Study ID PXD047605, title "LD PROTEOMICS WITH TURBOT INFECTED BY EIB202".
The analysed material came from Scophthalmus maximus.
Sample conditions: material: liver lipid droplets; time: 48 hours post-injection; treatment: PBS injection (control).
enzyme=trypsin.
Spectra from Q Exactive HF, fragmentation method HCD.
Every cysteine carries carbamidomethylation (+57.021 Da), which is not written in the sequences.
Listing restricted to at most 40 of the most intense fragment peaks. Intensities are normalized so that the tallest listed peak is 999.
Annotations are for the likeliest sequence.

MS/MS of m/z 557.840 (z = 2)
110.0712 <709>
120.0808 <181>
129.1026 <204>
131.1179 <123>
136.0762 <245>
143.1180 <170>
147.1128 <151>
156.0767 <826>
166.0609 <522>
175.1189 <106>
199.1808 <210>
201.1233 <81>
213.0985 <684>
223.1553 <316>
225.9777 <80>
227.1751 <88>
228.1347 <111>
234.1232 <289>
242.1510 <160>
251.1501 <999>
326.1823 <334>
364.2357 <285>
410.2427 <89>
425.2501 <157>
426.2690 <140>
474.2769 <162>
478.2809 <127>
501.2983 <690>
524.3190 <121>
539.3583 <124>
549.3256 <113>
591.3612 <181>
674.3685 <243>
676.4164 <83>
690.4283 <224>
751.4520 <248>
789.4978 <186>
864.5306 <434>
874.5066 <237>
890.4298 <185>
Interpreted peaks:
156.08 y1+ +H
213.10 y2+ +G
326.18 y3+ +I
425.25 y4+ +V
524.32 y5+ +V
751.45 y7+ +NI
864.53 y8+ +I
501.30 y9++ +H
251.15 b2+ +IH
364.24 b3+ +I
478.28 b4+ +N
591.36 b5+ +I
690.43 b6+ +V
789.50 b7+ +V
223.16 a2+
549.33 precursor-NH3++
228.13 internal IN
426.27 internal NIVV
110.07 H immonium
Top candidate: IHINIVVIGH 75%; LHINIVVIGH 25%
Leucine and isoleucine cannot be told apart here.
Measured neutral mass: 1113.665 Da